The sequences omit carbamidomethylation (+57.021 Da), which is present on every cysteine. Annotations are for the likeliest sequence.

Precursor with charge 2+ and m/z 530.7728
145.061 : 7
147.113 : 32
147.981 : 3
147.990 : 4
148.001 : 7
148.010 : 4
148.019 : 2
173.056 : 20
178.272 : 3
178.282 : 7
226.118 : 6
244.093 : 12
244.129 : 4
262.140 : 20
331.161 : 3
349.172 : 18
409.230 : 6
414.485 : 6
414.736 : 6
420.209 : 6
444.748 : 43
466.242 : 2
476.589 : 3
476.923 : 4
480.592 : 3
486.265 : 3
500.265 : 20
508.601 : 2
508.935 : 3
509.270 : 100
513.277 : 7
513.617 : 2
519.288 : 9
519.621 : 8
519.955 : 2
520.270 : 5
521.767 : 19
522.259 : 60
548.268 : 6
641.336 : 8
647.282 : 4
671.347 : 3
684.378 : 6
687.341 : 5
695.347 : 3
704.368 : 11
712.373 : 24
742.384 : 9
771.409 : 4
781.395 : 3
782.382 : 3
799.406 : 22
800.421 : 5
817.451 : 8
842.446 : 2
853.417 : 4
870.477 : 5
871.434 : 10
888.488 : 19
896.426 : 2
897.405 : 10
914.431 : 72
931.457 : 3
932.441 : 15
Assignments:
  147.113 y1+
  262.140 y2+
  420.209 y4+
  548.268 y5+
  513.277 b4+
  641.336 b5+
  742.384 b6+
  799.406 b7+
  914.431 b8+
  244.129 y2-H2O+
  781.395 b7-H2O+
  782.382 b7-NH3+
  896.426 b8-H2O+
  897.405 b8-NH3+
  771.409 a7+
  521.767 parent-H2O++
  522.259 parent-NH3++
Plausible peptides:
- LERNQTGDK, probability 98%
Elemental formula: C42H73N15O17; Precursor mass error: +0.2 ppm; Matched intensity: 39%; Neutral mass: 1059.531 Da; Residues whose order the peaks leave open: L1-N4

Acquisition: The study covers Homo sapiens and Mus musculus. Sample details: genotype: JMJD5 wild type. The digestion used trypsin. Note that the data were acquired on Orbitrap Fusion Lumos with HCD fragmentation.